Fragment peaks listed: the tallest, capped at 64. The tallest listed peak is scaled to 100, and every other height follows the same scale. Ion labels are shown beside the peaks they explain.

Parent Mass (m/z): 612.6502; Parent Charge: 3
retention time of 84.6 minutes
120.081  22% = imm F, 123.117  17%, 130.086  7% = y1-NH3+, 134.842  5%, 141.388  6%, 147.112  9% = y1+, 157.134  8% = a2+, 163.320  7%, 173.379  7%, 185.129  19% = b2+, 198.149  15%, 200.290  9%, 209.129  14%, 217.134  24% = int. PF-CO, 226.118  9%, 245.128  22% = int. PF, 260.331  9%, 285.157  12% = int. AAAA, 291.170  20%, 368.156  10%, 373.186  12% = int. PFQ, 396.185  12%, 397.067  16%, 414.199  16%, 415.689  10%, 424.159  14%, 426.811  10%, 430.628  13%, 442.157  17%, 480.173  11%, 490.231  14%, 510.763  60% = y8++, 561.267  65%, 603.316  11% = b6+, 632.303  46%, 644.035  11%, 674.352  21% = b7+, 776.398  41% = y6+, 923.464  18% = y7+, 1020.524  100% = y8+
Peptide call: IAAFEAAAAPFQQELMK (90%)
Modified residues: none
Chemical formula: C84H130N20O24S
Calculated mass: 1834.9288 Da
Mass error: +0.0 ppm
Precursor neutral mass: 1834.929 Da
Order not shown by the fragments: I1-A2, A3-A6, Q12-M16

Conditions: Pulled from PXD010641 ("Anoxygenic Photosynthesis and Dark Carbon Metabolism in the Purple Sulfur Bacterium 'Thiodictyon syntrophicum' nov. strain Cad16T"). The specimen is from Candidatus Thiodictyon syntrophicum str. Cad16. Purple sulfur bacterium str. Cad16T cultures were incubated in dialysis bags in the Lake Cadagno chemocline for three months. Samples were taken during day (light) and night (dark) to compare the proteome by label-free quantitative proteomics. Conditions of this sample: strain: Cad16T; genome: GCA_002813775.1; material: cells from in situ dialysis bag culture; medium: autotrophic Pfennig's medium II; setting: Lake Cadagno chemocline, in situ. Proteins were proteolysed with trypsin. Spectra from Q Exactive, fragmentation method HCD.